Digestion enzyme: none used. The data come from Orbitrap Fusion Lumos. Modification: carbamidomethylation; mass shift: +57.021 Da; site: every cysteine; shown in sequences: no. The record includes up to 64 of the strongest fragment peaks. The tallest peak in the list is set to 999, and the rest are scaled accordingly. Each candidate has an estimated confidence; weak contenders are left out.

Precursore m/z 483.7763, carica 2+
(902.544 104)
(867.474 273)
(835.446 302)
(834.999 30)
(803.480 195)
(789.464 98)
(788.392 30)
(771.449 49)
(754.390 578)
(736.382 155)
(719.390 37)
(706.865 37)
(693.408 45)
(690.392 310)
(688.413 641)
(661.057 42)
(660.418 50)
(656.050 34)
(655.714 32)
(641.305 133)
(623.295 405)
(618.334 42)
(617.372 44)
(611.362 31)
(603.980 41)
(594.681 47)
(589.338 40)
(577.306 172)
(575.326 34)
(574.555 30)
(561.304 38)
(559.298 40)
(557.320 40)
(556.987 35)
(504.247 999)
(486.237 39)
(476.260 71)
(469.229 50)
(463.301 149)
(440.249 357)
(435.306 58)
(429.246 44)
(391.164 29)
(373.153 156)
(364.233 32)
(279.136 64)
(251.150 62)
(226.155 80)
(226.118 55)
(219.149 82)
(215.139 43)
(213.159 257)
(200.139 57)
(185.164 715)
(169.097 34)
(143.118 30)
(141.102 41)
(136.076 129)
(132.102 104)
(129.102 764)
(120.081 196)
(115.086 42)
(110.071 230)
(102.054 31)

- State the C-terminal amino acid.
  L/I (leucine or isoleucine).

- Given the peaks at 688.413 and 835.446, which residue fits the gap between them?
  Observed 147.033, residue mass 147.035, matched to methionine (M) with oxidation.

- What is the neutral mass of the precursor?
  Evaluating 2 × (m/z − 1.00728) gives 965.538 Da.

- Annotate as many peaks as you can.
  y5 at 504.247 | a2 at 185.164 | b7 at 688.413 | y7 at 754.390 | y5-CH4SO at 440.249 | y7-CH4SO at 690.392 | b8 at 835.446 | y8 at 867.474 | b2 at 213.159 | imm H at 110.071 | y8-CH4SO at 803.480 | y6-CH4SO at 577.306 | int(PGAM(+15.99)) at 373.153 | b4 at 463.301 | y6 at 641.305 | y1 at 132.102 | y2 at 279.136 | int(IH) at 251.150 | a4 at 435.306 | int(PGA) at 226.118 | a7 at 660.418 | b8-CH4SO at 771.449 | b6 at 617.372 | y2-CH4SO at 215.139 | int(IIH) at 364.233

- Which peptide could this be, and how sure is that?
  VIIHPGAM(+15.99)L [0.99]

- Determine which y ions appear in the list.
  y1, y2, y5, y6, y7 and y8.

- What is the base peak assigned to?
  The m/z 504.247 peak is y5, meaning the last 5 residues (PGAML), charge 1+.

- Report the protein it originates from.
  WD repeat and FYVE domain-containing protein 3 (WDFY3, Q8IZQ1, Homo sapiens), residues 845 to 853.

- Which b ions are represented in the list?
  b2, b4, b6, b7 and b8.